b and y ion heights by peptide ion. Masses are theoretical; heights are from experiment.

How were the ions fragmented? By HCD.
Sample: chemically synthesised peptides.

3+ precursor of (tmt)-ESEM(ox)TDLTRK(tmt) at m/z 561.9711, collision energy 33
266.692 2 y2^2
317.216 2 y3^2
359.213 6 b1
373.758 100 y4^2
376.276 9 y1
431.271 11 y5^2
446.245 2 b2
481.795 3 y6^2
555.313 6 y7^2
575.287 8 b3
654.819 2 b9^2
663.350 4 y9^2
722.323 1 b4
938.397 8 b6

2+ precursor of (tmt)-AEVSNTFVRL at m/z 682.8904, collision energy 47
132.102 2 y1
288.203 14 y2
301.207 44 b1
387.271 7 y3
430.250 100 b2
529.318 53 b3
534.340 7 y4
616.350 44 b4
617.343 11 b9^2
635.388 5 y5
730.393 49 b5
749.430 3 y6
831.441 27 b6
836.462 6 y7
935.531 7 y8
978.509 5 b7
1064.573 3 y9

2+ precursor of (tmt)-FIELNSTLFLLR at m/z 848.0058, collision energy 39
175.119 63 y1
288.203 8 y2
377.239 100 b1
490.323 44 b2
619.365 64 b3
732.449 26 b4
846.492 24 b5
849.519 17 y7
933.524 10 b6
963.562 26 y8
1034.572 19 b7
1076.646 30 y9
1147.656 17 b8
1205.689 30 y10
1294.724 10 b9
1318.773 21 y11